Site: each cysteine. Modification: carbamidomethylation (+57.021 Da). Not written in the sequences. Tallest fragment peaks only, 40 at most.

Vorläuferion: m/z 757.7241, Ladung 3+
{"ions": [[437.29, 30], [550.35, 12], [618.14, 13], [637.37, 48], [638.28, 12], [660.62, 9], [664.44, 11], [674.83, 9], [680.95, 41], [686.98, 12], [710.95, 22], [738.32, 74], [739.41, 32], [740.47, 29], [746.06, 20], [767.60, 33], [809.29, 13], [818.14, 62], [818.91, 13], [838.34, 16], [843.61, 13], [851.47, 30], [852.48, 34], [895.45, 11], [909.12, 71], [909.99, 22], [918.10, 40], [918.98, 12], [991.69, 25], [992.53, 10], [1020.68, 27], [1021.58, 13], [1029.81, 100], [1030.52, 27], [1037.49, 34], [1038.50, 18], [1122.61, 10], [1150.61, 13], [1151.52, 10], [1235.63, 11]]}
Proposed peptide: NVPTANCPGPILWLTSLFDR (confidence 99%)
Mods: only the fixed ones
Molecular formula: C103H159N27O29S
Theoretical neutral mass: 2270.1518 Da
Mass error: -0.6 ppm
Matched intensity: 77%
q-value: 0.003
Neutral mass: 2270.150 Da
Specificity: one end was not made by the enzyme
Stretches of unproven order: N1-V2, P3-A5, C7-G9, P10-I11, D19-R20
Ion assignments: 437.29 y3; 550.35 y4; 618.14 b12^2+; 637.37 y5; 638.28 y5 isotope; 680.95 y11^2+; 710.95 b13^2+; 738.32 y6; 739.41 y6 isotope; 767.60 b14^2+; 818.14 b15^2+; 838.34 y14^2+; 851.47 y7; 852.48 b16-H2O^2+; 895.45 y15^2+; 909.12 b17-H2O^2+; 918.10 b17^2+; 991.69 b18^2+; 1020.68 y18-H2O^2+ or y8-NH3; 1029.81 y18^2+; 1037.49 y8; 1038.50 y8 isotope; 1150.61 y9; 1151.52 y9 isotope

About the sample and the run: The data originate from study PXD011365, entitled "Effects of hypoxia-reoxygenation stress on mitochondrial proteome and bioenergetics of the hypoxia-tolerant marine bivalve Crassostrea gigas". The analysed material came from Magallana gigas. Sample conditions: material: gill mitochondria; extract: phosphoprotein-enriched mitochondrial proteins. Digestion of the proteins employed trypsin. Fragmentation was done with CID. The fragment scans are low resolution (about ±0.5 m/z).